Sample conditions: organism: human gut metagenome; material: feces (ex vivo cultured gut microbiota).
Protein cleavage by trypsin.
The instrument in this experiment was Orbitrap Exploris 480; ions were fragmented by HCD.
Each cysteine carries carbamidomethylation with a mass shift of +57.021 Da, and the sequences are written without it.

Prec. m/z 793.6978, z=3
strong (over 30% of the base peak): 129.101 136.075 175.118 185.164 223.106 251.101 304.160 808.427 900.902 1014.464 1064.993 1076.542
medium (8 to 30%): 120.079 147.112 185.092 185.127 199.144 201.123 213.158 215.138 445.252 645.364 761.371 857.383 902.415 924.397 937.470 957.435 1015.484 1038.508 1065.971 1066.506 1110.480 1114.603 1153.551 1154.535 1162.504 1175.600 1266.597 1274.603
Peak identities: y1 +R at 175.118 | y2 +E at 304.160 | y13(2+) at 857.383 | y14(2+) +S at 900.902 | y15(2+) +L at 957.435 | y16(2+) +N at 1014.464 | y17(2+) +T at 1064.993 | b2 +SY at 251.101 | a2 at 223.106 | internal-LS at 201.123 | imm(Y) at 136.075
What it could be:
  SYTNLSEYRPESIEQYDER 90%
Mods: none | Chemical formula: C102H151N27O39 | Theoretical neutral mass: 2378.0662 Da | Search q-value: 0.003 | Observed mass: 2378.072 Da | Peptide ends: one end was not made by the enzyme | Residues whose order the peaks leave open: S1-Y2, E7-D17